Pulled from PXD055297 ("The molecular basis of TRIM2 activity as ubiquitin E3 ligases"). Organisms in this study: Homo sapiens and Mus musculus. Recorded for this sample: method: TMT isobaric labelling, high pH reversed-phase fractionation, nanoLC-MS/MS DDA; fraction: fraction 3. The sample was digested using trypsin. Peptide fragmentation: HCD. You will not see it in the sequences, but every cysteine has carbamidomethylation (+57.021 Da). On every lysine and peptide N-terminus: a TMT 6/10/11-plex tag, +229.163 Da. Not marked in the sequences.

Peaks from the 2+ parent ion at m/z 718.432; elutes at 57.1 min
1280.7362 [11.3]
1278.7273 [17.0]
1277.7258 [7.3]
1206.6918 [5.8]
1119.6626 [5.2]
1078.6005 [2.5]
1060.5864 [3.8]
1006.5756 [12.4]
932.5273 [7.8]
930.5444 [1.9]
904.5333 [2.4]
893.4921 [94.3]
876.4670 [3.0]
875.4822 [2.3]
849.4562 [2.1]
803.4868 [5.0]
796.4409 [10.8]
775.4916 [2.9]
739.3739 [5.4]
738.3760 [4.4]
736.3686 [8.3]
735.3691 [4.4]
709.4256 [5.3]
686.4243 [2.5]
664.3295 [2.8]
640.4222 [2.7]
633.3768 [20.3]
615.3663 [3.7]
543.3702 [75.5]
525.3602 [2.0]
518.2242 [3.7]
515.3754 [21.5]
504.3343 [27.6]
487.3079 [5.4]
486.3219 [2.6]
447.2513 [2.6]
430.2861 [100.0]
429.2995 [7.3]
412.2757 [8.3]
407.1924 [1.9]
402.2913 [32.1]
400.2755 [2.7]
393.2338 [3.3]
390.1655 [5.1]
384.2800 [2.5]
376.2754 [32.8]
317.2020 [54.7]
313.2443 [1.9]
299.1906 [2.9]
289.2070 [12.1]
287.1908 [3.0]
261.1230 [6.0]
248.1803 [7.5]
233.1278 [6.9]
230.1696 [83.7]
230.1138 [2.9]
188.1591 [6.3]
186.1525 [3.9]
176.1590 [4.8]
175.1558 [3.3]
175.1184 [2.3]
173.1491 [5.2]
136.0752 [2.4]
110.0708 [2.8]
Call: SIIM(ox)LEQK (more likely than not, 75%); or other (less likely, 25%)
Peak labels: 430.2861 b2; 893.4921 y5; 230.1696 tag ion; 543.3702 b3; 317.2020 b1; 376.2754 y1; 402.2913 a2; 504.3343 y2; 515.3754 a3; 633.3768 y3; 1006.5756 y6; 289.2070 a1; 412.2757 b2-H2O; 932.5273 b6; 487.3079 y2-NH3; 709.4256 precursor-H2O 2+; 1119.6626 y7; 390.1655 int. M(ox)LE; 803.4868 b5; 1060.5864 b7; 518.2242 int. M(ox)LEQ; 615.3663 y3-H2O; 876.4670 y5-NH3; 775.4916 a5; 486.3219 y2-H2O; 447.2513 y5 2+; 904.5333 a6; 875.4822 y5-H2O; 525.3602 b3-H2O